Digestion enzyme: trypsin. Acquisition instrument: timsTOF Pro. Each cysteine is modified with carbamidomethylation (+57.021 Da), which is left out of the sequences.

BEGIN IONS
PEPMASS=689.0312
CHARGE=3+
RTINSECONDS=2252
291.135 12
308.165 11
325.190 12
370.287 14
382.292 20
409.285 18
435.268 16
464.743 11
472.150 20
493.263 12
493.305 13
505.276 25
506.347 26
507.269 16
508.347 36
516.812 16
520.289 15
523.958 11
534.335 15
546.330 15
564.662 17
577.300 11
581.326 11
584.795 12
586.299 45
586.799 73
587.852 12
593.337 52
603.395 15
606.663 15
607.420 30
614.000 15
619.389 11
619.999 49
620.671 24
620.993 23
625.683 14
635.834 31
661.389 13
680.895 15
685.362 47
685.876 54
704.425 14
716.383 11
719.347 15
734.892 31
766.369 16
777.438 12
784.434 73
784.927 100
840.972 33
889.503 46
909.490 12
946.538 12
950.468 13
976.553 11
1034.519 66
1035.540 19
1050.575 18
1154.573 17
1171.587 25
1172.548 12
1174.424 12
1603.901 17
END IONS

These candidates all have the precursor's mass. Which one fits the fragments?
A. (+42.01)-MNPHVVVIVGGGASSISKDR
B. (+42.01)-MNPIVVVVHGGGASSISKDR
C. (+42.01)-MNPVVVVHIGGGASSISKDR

B
Matched b and y ions stand at 5 for A, 11 for B and 5 for C.

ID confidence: very high
Peak annotations:
m/z 505.276: y_4
m/z 1034.519: y_11
m/z 1171.587: y_12
m/z 586.299: y_12^2
m/z 635.834: y_13^2
m/z 685.362: y_14^2
m/z 734.892: y_15^2
m/z 784.434: y_16^2
m/z 840.972: y_17^2
m/z 889.503: y_18^2
m/z 593.337: y_18^3
m/z 946.538: y_19^2
m/z 1154.573: y_12-NH3
m/z 577.300: y_12-H2O^2
m/z 777.438: b_7-H2O
m/z 325.190: NPI internal
m/z 409.285: PIVV internal
m/z 607.420: PIVVVV internal